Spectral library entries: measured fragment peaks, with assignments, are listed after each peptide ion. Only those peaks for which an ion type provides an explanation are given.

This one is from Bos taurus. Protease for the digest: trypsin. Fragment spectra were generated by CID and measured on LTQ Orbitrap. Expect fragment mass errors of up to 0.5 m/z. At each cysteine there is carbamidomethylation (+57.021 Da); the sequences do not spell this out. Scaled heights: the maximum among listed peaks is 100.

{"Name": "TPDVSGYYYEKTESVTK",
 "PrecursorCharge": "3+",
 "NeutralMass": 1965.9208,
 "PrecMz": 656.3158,
 "mz": [296.2, 314.1, 434.3, 542.9, 563.4, 622.9, 624.7, 664.4, 734.6, 769.0, 778.2, 792.3, 827.8, 885.2, 1084.7],
 "I": [4, 6, 5, 4, 7, 44, 9, 4, 22, 9, 91, 8, 39, 100, 7],
 "ann": ["b3-H2O", "b3", "y4", "y9^2", "y5", "y16^3", "y10^2", "y6", "y12^2", "y13-H2O^2", "y13^2", "y7", "y14^2", "y15^2", "y9"]}
Chance of being right: 0.99

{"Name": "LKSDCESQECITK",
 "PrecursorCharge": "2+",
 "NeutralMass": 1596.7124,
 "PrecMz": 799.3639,
 "mz": [242.4, 444.2, 521.3, 650.6, 726.8, 733.5, 743.0, 865.8, 1060.7, 1077.5, 1154.3, 1269.9, 1350.9, 1351.7, 1356.4, 1451.8],
 "I": [13, 20, 16, 35, 44, 28, 48, 26, 24, 14, 81, 64, 32, 26, 100, 15],
 "ann": ["b2", "b4", "y4", "y5", "b12^2", "b6", "y12^2", "y7", "b9-NH3", "b9", "y9", "y10", "b11", "b11 isotope", "y11", "b12"]}
Chance of being right: 0.99

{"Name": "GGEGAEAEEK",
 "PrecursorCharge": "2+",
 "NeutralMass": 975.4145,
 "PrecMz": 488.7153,
 "mz": [258.1, 276.2, 301.2, 344.2, 372.2, 387.3, 405.3, 422.9, 605.4, 676.4, 677.2, 733.5],
 "I": [14, 26, 8, 14, 7, 8, 14, 13, 43, 32, 8, 100],
 "ann": ["y2-H2O", "y2", "b4", "a5", "b5", "y3-H2O", "y3", "y8-H2O^2", "y5", "y6", "y6 isotope", "y7"]}
Chance of being right: 0.99

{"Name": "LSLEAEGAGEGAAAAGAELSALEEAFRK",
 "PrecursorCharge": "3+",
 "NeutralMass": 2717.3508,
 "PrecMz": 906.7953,
 "mz": [643.5, 753.5, 771.5, 782.3, 817.7, 853.3, 946.4, 974.9, 1010.3, 1038.9, 1085.6, 1103.4, 1138.9, 1163.7, 1203.6],
 "I": [3, 8, 4, 9, 11, 12, 21, 91, 30, 100, 2, 39, 48, 3, 14],
 "ann": ["b6", "b8-H2O", "b8", "y15^2", "y16^2", "y17^2", "y19^2 or y8-NH3", "y20^2", "y21^2", "y22^2", "b12", "y23^2", "y24^2", "y10", "y25^2"]}
Chance of being right: 0.99